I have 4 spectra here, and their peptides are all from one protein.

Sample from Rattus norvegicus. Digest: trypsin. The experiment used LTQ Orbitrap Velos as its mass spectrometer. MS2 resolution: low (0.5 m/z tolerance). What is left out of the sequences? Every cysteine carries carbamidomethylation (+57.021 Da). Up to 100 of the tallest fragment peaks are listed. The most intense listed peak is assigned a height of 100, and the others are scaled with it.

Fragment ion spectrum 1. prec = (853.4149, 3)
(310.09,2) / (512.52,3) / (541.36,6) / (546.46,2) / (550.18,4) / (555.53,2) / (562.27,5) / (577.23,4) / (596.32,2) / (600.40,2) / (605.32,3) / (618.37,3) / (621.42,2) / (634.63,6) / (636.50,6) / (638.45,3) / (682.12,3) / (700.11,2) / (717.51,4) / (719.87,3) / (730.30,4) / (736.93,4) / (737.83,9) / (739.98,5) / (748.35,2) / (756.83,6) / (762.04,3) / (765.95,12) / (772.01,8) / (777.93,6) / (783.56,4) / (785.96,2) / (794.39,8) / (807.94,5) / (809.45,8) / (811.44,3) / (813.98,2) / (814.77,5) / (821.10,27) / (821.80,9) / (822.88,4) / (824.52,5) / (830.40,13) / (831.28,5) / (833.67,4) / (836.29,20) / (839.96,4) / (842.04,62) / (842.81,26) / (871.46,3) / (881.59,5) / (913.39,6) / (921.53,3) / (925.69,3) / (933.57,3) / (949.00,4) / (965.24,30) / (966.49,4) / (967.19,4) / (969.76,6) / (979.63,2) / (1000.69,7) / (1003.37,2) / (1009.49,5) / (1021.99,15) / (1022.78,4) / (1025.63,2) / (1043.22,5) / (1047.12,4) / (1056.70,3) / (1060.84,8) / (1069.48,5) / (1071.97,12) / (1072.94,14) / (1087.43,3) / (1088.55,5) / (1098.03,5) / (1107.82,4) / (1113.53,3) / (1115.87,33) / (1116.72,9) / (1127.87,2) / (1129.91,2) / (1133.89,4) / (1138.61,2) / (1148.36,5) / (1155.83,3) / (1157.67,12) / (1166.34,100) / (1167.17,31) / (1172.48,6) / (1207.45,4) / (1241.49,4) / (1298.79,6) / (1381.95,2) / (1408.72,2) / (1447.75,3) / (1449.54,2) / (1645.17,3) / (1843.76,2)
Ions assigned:
mz,ion
541.36,y5+
717.51,b7+
794.39,y7-H2O+
809.45,b15++
921.53,y16++
965.24,y17++
1009.49,b18++
1021.99,y18++
1071.97,y19++
1113.53,b20++
1115.87,y20++
1157.67,b11+
1166.34,y21++
Potential peptides:
#1 VQTSTLSQQLAEMEAERDHAASR (secure)

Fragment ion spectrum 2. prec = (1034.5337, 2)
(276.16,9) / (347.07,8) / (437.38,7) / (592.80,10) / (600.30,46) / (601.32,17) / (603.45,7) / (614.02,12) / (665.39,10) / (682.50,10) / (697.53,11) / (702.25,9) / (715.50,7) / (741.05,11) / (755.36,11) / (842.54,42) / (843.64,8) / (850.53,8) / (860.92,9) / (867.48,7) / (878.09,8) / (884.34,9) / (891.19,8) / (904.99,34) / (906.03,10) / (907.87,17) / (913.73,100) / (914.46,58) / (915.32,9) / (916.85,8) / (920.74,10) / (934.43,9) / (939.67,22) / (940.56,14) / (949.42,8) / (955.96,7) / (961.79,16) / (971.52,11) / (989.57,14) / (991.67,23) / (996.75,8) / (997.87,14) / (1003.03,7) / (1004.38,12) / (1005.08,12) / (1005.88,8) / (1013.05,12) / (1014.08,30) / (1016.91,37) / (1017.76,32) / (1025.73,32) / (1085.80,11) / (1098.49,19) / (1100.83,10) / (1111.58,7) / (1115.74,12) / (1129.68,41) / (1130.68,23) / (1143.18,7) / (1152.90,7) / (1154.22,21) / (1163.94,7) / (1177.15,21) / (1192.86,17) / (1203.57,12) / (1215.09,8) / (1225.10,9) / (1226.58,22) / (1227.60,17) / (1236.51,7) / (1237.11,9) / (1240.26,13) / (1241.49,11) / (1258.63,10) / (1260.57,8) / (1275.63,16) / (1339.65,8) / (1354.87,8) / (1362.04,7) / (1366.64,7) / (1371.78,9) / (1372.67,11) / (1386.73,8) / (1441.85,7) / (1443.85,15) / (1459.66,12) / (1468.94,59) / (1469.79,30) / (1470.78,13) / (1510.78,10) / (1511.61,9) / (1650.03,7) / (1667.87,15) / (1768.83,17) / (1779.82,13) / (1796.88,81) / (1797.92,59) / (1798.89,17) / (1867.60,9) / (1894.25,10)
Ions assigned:
mz,ion
600.30,y5+
601.32,y5+ isotope
614.02,b11++
697.53,b6+
842.54,y7+
843.64,y7+ isotope
913.73,y16++
939.67,b8+
940.56,b8+ isotope
971.52,y8+
1025.73,precursor-H2O++
1111.58,y10-H2O+
1129.68,y10+
1130.68,y10+ isotope
1226.58,b11+
1227.60,b11+ isotope
1258.63,y11+
1339.65,b12+
1371.78,y12+
1468.94,b13+
1469.79,b13+ isotope
1510.78,y13-NH3+
1511.61,y13-NH3+ isotope
1650.03,b15-H2O+
1667.87,b15+
1779.82,b16-NH3+
1796.88,b16+
1797.92,b16+ isotope
Potential peptides:
#1 LEQAVRLETGELEAQEPR (secure)

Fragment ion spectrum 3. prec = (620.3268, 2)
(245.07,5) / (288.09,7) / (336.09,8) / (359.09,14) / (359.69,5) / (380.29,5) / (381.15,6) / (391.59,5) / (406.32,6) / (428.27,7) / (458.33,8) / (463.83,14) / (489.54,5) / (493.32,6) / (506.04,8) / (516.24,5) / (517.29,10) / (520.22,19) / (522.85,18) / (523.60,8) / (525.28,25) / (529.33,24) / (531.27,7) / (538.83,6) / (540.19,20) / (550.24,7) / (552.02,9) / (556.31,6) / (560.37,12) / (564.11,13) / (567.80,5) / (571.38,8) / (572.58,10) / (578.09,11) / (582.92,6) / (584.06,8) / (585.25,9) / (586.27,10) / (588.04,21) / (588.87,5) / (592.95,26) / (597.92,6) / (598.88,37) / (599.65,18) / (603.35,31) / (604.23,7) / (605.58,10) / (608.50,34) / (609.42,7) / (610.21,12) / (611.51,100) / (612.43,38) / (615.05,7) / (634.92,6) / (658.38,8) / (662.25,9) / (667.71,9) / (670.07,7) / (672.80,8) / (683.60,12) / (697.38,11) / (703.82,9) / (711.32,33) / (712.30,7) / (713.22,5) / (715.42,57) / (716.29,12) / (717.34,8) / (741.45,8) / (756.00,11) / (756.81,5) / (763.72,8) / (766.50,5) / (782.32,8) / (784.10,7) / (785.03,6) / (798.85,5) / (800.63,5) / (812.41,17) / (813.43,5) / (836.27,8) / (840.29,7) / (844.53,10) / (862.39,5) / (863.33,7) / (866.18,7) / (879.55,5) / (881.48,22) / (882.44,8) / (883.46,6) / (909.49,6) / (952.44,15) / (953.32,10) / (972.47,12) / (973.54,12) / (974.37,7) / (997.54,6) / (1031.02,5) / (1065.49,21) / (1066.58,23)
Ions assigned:
mz,ion
458.33,y4+
525.28,b4+
529.33,y5+
611.51,precursor-H2O++
658.38,y6+
697.38,y7-H2O+
711.32,b6+
712.30,b6+ isotope
715.42,y7+
716.29,y7+ isotope
782.32,b7+
844.53,y8+
863.33,b8-H2O+
881.48,b8+
882.44,b8+ isotope
952.44,b9+
953.32,b9+ isotope
972.47,y9+
1065.49,b10+
Potential peptides:
#1 (-17.03)-QRQEGEAVALR (secure)

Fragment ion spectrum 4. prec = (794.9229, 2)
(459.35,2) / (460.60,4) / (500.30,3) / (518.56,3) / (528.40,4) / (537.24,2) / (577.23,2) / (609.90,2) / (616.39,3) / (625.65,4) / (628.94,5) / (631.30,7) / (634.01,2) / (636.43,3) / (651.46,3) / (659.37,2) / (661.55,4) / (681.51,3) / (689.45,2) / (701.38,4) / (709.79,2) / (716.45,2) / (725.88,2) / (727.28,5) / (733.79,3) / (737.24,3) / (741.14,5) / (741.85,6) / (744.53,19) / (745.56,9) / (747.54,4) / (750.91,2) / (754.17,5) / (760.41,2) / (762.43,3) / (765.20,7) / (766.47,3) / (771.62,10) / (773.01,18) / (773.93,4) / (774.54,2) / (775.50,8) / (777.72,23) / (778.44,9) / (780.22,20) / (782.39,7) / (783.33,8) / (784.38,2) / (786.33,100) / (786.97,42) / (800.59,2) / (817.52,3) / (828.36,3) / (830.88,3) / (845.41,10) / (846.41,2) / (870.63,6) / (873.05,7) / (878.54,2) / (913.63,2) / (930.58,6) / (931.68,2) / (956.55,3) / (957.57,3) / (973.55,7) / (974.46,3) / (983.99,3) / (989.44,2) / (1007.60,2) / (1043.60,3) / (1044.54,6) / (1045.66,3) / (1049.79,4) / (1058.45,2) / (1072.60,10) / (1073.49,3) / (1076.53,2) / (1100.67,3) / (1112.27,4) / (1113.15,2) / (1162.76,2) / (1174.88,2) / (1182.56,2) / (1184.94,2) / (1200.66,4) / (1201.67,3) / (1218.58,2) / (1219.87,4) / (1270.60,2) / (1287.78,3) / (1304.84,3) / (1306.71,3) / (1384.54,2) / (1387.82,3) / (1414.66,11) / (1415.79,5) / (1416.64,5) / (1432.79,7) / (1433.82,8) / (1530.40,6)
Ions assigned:
mz,ion
459.35,b4+
500.30,y4-NH3+
528.40,b5-H2O+
616.39,y5+
631.30,a6+
659.37,b6+
716.45,b7+
744.53,y6+
745.56,y6+ isotope
786.33,precursor-H2O++
828.36,b8-NH3+
845.41,b8+
846.41,b8+ isotope
930.58,y8+
931.68,y8+ isotope
956.55,b9-NH3+
973.55,b9+
974.46,b9+ isotope
1043.60,y9+
1072.60,b10+
1073.49,b10+ isotope
1182.56,b11-H2O+
1414.66,b13+
1432.79,y13+
1433.82,y13+ isotope
Potential peptides:
#1 RQSSSLGEQVQTLR (secure)

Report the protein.
Ciliary rootlet coiled-coil, rootletin (Crocc, A0A8I5ZN13).